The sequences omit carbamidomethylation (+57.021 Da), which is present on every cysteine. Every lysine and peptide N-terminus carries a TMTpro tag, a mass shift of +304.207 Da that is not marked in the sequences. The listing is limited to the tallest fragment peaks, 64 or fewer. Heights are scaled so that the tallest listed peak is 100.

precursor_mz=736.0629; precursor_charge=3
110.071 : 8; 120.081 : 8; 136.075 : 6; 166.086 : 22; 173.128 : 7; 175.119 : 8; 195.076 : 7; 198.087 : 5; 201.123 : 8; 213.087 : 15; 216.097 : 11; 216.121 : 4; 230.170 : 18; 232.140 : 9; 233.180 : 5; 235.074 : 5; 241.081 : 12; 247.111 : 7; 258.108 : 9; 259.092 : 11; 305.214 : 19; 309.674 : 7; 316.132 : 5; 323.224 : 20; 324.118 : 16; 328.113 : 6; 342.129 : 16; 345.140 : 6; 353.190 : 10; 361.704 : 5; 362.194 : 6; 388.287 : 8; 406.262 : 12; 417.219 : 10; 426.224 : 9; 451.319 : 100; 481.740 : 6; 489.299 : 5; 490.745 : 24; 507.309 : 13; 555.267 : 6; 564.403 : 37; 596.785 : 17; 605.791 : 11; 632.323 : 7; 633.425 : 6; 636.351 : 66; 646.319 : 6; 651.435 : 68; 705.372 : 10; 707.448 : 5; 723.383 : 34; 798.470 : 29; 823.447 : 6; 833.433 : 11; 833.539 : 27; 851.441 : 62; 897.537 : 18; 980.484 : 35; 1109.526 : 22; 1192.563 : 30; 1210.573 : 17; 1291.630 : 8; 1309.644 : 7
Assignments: 451.32 = y1 +K, 564.40 = y2 +L, 651.44 = y3 +S, 798.47 = y4 +M(ox), 897.54 = y5 +V, 406.26 = b1 +T, 507.31 = b2 +T, 636.35 = b3 +E, 723.38 = b4 +S, 851.44 = b5 +Q, 980.48 = b6 +E, 1109.53 = b7 +E, 1210.57 = b8 +T, 1309.64 = b9 +V, 633.43 = y3-H2O, 833.54 = y5-CH4SO, 489.30 = b2-H2O, 705.37 = b4-H2O, 833.43 = b5-H2O, 1192.56 = b8-H2O, 1291.63 = b9-H2O, 823.45 = a5, 173.13 = int(TV-CO), 198.09 = int(SQ-H2O), 201.12 = int(TV), 216.10 = int(SQ), 235.07 = int(M(ox)S), 241.08 = int(EE-H2O), 247.11 = int(VM(ox)), 258.11 = int(QE), 259.09 = int(EE), 345.14 = int(ESQ), 305.21 = intact tag
Hits:
#1 TTESQEETVVM(ox)SLK (near certain)
Modified residues: oxidation on M11
Error: -1.2 ppm
Matched intensity: 70%
Backbone bonds with an ion: 13 of 13
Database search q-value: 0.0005
Organism: Homo sapiens
Order taken from the database: none

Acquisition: Source species: Homo sapiens. Enzymatic digestion was performed using trypsin. For these measurements the instrument was Orbitrap Exploris 480 and fragmentation was done by HCD.